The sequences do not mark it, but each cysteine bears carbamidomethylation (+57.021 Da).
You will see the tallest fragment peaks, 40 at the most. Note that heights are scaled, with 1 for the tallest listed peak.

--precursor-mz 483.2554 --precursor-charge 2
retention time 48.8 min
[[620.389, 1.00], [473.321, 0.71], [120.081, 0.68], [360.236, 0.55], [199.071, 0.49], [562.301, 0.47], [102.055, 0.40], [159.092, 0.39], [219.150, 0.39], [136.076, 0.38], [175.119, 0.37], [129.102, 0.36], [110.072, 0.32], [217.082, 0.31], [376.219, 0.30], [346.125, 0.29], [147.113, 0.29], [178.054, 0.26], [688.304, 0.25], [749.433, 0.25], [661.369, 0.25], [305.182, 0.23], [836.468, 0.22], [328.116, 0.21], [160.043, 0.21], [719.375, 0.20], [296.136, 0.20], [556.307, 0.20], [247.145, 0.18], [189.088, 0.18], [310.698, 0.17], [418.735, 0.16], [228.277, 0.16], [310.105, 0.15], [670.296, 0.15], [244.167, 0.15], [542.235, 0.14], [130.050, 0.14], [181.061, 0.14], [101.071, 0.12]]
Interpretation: (+42.01)-SSEFLGKR, confident, 99%
PTMs: acetylation on the N-terminus
Molecular formula: C42H68N12O14
Precursor error: -1.6 ppm
Intensity explained: 51%
Backbone bonds with an ion: 6 of 7
From protein: Fatty acid-binding protein, muscle (LOC112452146, A0A6J1PF15)
Location: 2-9
Measured neutral mass: 964.496 Da
Order taken from the database: G6-K7
Assignments:
  620.39 y5
  473.32 y4
  120.08 imm. F
  360.24 y3
  199.07 b2-H2O
  102.06 a1
  175.12 y1
  217.08 b2
  346.13 b3
  749.43 y6
  836.47 y7
  328.12 b3-H2O
  189.09 a2
  310.70 y5++
  418.74 y7++
  130.05 b1

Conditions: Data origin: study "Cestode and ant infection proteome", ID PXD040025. The sample comes from Temnothorax nylanderi. Digest: trypsin. Measured on Q Exactive HF (HCD).